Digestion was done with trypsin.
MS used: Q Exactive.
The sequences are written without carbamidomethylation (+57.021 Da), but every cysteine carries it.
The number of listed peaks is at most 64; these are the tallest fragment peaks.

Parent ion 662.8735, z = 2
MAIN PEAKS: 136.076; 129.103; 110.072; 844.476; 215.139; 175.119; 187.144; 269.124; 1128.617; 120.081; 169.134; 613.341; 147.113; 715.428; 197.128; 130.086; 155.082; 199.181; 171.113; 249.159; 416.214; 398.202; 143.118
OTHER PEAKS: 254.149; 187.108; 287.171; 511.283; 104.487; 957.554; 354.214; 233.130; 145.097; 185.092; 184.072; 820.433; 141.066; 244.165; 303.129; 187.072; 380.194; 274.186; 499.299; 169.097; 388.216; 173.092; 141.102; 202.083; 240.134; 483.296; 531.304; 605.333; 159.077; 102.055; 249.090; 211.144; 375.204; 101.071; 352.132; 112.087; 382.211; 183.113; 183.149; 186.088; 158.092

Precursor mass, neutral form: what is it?
It is 1323.732 Da, since (m/z − 1.00728) × 2 gives that value.

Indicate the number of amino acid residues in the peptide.
Length: 12 residues.

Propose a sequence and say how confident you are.
VPGNIEAIRPMK (99%)

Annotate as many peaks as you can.
y1-H2O at 129.103, y7 at 844.476, PGN internal at 269.124, y10 at 1128.617, a2 at 169.134, y11²⁺ at 613.341, y1 at 147.113, y6 at 715.428, b2 at 197.128, y1-NH3 at 130.086, b3 at 254.149, y8 at 957.554, y4 at 531.304, imm E at 102.055, y3 at 375.204, imm R-NH3 at 112.087, PGNI internal at 382.211

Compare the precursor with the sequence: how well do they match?
The calculated m/z comes out at 662.8739, for an error of -0.6 ppm.

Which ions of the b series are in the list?
b2 and b3.

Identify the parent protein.
Cell shape-determining protein MreB (mreB, A0ABR4RLT1), residues 67 to 78.

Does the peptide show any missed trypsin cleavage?
None.